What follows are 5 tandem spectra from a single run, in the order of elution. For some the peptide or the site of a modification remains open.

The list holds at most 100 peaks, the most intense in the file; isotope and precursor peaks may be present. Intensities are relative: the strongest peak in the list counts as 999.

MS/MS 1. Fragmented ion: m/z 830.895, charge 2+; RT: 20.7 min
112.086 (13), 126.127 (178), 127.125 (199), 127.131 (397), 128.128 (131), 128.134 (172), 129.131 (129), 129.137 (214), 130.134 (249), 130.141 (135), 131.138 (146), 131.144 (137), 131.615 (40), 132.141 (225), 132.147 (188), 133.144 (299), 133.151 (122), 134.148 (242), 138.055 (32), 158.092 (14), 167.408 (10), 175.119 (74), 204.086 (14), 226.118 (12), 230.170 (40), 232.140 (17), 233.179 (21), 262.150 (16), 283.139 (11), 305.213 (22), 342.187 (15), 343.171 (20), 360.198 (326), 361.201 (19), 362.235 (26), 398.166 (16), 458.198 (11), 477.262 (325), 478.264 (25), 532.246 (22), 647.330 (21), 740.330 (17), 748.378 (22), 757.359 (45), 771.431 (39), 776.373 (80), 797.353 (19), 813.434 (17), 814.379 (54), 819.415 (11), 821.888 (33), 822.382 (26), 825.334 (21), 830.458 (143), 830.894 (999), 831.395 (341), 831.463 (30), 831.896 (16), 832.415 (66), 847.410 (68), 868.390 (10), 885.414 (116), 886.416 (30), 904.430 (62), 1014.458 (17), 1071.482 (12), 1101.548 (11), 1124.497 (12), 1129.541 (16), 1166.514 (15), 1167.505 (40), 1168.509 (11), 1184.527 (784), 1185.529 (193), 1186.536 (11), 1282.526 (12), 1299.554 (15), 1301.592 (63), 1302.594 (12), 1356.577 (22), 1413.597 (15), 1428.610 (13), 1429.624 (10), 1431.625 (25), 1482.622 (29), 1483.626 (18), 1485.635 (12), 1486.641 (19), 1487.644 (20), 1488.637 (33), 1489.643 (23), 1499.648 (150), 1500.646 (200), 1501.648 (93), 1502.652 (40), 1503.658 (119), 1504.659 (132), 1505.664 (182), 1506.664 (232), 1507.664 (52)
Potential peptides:
#1 [TMTpro]-GDP[Oxidation]GEAGPQGDQGR, fairly high
Mods: a TMTpro tag on the N-terminus and oxidation on P3
Molecular formula: C60[13C]7H106N20[15N]2O27
Source protein: Collagen alpha-1(VI) chain (COL6A1, P12109)
Precursor neutral mass: 1659.775 Da
Labelled peaks: 112.086 is immonium R-NH3, 126.127 is reporter ion, 127.125 is reporter ion, 127.131 is reporter ion, 128.128 is reporter ion, 128.134 is reporter ion, 129.131 is reporter ion, 129.137 is reporter ion, 130.134 is reporter ion, 130.141 is reporter ion, 131.138 is reporter ion, 131.144 is reporter ion, 132.141 is reporter ion, 132.147 is reporter ion, 133.144 is reporter ion, 133.151 is reporter ion, 134.148 is reporter ion, 158.092 is y1-NH3, 175.119 is y1, 226.118 is internal PQ, 232.140 is y2, 283.139 is internal GPQ, 305.213 is cleaved tag, 342.187 is y3-H2O, 343.171 is y3-NH3, 360.198 is y3, 361.201 is y3 iso1, 362.235 is b1, 398.166 is internal PQGD, 458.198 is y4-NH3, 477.262 is b2, 478.264 is b2 iso1, 532.246 is y5, 647.330 is b4, 740.330 is y7-NH3, 748.378 is a5, 757.359 is y7, 776.373 is b5, 797.353 is y8-NH3, 814.379 is y8, 819.415 is a6, 821.888 is prec-H2O^2, 830.894 is prec^2, 831.395 is prec^2 iso1, 831.896 is prec^2 iso2, 847.410 is b6, 868.390 is y9-NH3, 885.414 is y9, 886.416 is y9 iso1, 904.430 is b7, 1014.458 is y10, 1071.482 is y11, 1101.548 is a9, 1129.541 is b9, 1166.514 is y12-H2O, 1167.505 is y12-NH3, 1168.509 is y12-NH3 iso1, 1184.527 is y12, 1185.529 is y12 iso1, 1186.536 is y12 iso2, 1282.526 is y13-NH3, 1299.554 is y13, 1301.592 is b11, 1302.594 is b11 iso1

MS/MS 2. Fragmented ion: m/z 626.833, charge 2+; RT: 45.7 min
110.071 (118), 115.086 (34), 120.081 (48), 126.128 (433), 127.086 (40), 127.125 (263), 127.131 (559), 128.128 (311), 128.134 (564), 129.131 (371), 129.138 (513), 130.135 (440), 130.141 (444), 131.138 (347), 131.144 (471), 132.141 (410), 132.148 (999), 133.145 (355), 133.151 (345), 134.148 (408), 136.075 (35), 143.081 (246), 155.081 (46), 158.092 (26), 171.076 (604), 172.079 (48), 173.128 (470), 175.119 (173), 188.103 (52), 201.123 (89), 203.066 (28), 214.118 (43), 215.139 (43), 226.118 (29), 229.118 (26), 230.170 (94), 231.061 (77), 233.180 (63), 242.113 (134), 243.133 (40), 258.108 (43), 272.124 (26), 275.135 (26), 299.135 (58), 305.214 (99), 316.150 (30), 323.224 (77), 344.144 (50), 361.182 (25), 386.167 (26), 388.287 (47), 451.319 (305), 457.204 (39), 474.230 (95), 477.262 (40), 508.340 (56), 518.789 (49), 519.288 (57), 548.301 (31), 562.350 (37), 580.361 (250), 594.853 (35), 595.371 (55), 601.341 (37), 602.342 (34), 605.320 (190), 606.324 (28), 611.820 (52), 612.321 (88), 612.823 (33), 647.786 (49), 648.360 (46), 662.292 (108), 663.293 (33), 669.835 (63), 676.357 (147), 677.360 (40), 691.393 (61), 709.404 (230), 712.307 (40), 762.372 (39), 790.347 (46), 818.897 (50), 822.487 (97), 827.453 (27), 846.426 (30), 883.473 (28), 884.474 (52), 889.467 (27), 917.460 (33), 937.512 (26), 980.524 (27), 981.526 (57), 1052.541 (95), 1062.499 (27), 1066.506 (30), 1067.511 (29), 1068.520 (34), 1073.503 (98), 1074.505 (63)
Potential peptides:
#1 SIDDLEEK[TMTpro], high
Mods: a TMTpro tag on K8
Molecular formula: C47[13C]7H90N10[15N]2O21
Precursor neutral mass: 1251.651 Da
Labelled peaks: 126.128 is reporter ion, 127.125 is reporter ion, 127.131 is reporter ion, 128.128 is reporter ion, 128.134 is reporter ion, 129.131 is reporter ion, 129.138 is reporter ion, 130.135 is reporter ion, 130.141 is reporter ion, 131.138 is reporter ion, 131.144 is reporter ion, 132.141 is reporter ion, 132.148 is reporter ion, 133.145 is reporter ion, 133.151 is reporter ion, 134.148 is reporter ion, 173.128 is a2, 201.123 is b2, 305.214 is cleaved tag, 316.150 is b3, 344.144 is internal IDD, 451.319 is y1, 562.350 is y2-H2O, 580.361 is y2, 691.393 is y3-H2O, 709.404 is y3, 822.487 is y4, 937.512 is y5, 1052.541 is y6

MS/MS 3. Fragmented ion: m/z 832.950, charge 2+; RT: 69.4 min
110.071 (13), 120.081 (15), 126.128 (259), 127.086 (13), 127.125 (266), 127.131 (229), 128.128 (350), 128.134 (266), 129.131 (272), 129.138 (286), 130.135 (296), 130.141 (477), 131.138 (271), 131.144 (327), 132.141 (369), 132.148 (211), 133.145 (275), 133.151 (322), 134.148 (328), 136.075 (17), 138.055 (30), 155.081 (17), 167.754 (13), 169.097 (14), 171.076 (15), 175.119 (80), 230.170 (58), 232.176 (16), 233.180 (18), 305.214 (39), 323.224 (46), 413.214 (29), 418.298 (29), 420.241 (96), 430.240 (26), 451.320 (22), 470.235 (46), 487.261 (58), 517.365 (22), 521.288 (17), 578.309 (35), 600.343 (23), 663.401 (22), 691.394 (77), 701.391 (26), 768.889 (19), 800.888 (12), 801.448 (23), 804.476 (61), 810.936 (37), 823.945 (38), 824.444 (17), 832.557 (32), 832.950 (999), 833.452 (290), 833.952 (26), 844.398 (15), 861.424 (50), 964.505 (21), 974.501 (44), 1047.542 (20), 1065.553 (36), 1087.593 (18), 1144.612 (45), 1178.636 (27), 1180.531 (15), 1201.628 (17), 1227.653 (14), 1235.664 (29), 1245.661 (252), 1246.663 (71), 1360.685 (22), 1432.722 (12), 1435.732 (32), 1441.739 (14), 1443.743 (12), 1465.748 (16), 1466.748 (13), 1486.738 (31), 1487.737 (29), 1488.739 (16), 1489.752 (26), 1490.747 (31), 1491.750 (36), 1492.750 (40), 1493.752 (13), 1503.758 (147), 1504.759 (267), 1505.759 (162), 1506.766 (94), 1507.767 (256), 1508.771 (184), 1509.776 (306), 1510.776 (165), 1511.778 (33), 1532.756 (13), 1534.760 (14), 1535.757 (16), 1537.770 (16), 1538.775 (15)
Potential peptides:
#1 [TMTpro]-N[Deamidated]TGIIC[Carbamidomethyl]TIGPASR, high
Mods: a TMTpro tag on the N-terminus, deamidation on N1 and carbamidomethylation on C6
Molecular formula: C64[13C]7H122N18[15N]2O23S
Source protein: Pyruvate kinase PKM (PKM, P14618)
Precursor neutral mass: 1663.885 Da
Labelled peaks: 126.128 is reporter ion, 127.125 is reporter ion, 127.131 is reporter ion, 128.128 is reporter ion, 128.134 is reporter ion, 129.131 is reporter ion, 129.138 is reporter ion, 130.135 is reporter ion, 130.141 is reporter ion, 131.138 is reporter ion, 131.144 is reporter ion, 132.141 is reporter ion, 132.148 is reporter ion, 133.145 is reporter ion, 133.151 is reporter ion, 134.148 is reporter ion, 175.119 is y1, 305.214 is cleaved tag, 413.214 is y4-NH3, 420.241 is b1, 430.240 is y4, 470.235 is y5-NH3, 487.261 is y5, 521.288 is b2, 578.309 is b3, 600.343 is y6, 663.401 is a4, 691.394 is b4, 701.391 is y7, 804.476 is b5, 823.945 is prec-H2O^2, 824.444 is prec-H2O^2 iso1, 832.950 is prec^2, 833.452 is prec^2 iso1, 833.952 is prec^2 iso2, 844.398 is y8-NH3, 861.424 is y8, 964.505 is b6, 974.501 is y9, 1047.542 is b7-H2O, 1065.553 is b7, 1087.593 is y10, 1144.612 is y11, 1178.636 is b8, 1227.653 is y12-H2O, 1235.664 is b9, 1245.661 is y12, 1246.663 is y12 iso1

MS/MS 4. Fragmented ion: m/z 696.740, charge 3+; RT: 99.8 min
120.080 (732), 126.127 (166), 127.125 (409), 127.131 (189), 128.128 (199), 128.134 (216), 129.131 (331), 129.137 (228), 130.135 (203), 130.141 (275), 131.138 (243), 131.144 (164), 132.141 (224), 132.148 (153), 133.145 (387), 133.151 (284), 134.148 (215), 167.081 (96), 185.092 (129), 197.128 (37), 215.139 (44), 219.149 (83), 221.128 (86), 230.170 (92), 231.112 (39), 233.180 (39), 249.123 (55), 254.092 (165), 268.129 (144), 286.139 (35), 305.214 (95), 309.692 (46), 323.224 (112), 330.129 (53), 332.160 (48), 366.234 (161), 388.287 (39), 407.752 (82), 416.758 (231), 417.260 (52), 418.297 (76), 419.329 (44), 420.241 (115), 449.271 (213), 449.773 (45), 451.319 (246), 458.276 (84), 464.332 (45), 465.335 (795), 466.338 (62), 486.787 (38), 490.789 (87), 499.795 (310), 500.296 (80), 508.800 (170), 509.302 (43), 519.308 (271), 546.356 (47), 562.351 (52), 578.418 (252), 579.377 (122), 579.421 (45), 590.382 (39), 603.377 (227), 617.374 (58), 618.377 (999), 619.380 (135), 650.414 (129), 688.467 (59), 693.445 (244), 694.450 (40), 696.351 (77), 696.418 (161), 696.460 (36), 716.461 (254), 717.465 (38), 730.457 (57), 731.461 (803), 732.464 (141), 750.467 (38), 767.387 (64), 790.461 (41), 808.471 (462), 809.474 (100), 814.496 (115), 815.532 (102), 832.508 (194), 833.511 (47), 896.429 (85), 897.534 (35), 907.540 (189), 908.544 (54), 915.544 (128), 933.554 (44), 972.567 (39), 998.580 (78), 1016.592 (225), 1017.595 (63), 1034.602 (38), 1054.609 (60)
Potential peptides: no peptide assigned
Precursor neutral mass: 2087.198 Da

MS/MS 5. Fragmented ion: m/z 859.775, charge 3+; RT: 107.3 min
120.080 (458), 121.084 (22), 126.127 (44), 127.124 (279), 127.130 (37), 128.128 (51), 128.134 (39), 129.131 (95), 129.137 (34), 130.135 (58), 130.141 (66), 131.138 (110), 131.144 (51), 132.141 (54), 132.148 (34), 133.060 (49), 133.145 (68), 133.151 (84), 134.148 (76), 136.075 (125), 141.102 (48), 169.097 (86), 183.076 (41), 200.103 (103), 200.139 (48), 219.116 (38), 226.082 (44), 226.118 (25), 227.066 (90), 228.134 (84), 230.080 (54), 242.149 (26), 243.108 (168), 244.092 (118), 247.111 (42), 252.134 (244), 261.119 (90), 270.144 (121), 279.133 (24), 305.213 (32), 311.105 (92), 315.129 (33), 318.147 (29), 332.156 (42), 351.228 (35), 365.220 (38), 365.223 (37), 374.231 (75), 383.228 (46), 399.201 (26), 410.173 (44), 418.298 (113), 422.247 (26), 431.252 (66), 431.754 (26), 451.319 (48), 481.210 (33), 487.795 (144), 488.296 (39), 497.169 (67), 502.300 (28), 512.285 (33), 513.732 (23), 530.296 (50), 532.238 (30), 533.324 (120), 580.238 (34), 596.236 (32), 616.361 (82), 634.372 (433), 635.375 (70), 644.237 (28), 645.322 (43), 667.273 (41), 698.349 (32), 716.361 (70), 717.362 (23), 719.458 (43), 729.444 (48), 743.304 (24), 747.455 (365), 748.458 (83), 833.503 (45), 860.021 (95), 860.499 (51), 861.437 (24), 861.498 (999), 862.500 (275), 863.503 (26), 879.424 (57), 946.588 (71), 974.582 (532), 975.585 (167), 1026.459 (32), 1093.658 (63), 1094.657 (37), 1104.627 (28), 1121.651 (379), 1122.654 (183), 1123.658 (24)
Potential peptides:
#1 [TMTpro]-IDTINLFPATLFDAYM[Oxidation]VAQN, fairly high
Mods: a TMTpro tag on the N-terminus and oxidation on M16
Molecular formula: C112[13C]7H182N24[15N]2O35S
Source protein: Ceruloplasmin (CP, P00450)
Precursor neutral mass: 2576.303 Da
Labelled peaks: 120.080 is immonium F, 121.084 is immonium F iso1, 126.127 is reporter ion, 127.124 is reporter ion, 127.130 is reporter ion, 128.128 is reporter ion, 128.134 is reporter ion, 129.131 is reporter ion, 129.137 is reporter ion, 130.135 is reporter ion, 130.141 is reporter ion, 131.138 is reporter ion, 131.144 is reporter ion, 132.141 is reporter ion, 132.148 is reporter ion, 133.145 is reporter ion, 133.151 is reporter ion, 134.148 is reporter ion, 136.075 is immonium Y, 141.102 is internal PA-CO, 169.097 is internal PA, 200.103 is internal AQ, 200.139 is internal IN-CO, 219.116 is internal M[Oxidation]V-CO, 228.134 is internal IN, 243.108 is y2-H2O, 244.092 is y2-NH3, 247.111 is internal M[Oxidation]V, 252.134 is internal PAT-H2O, 261.119 is y2, 270.144 is internal PAT, 305.213 is cleaved tag, 311.105 is internal YM[Oxidation], 315.129 is y3-NH3, 318.147 is internal M[Oxidation]VA, 332.156 is y3, 383.228 is internal PATL, 410.173 is internal YM[Oxidation]V, 418.298 is b1, 481.210 is internal AYM[Oxidation]V, 497.169 is internal DAYM[Oxidation], 530.296 is internal PATLF, 533.324 is b2, 616.361 is b3-H2O, 634.372 is b3, 635.375 is b3 iso1, 645.322 is internal PATLFD, 719.458 is a4, 729.444 is b4-H2O, 747.455 is b4, 748.458 is b4 iso1, 833.503 is a5, 861.498 is b5, 862.500 is b5 iso1, 863.503 is b5 iso2, 946.588 is a6, 974.582 is b6, 975.585 is b6 iso1, 1093.658 is a7, 1094.657 is a7 iso1, 1104.627 is b7-NH3, 1121.651 is b7, 1122.654 is b7 iso1, 1123.658 is b7 iso2

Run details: Taxon: Homo sapiens. The protein sample was treated with trypsin for digestion. Instrument = Orbitrap Exploris 480; fragmentation = HCD.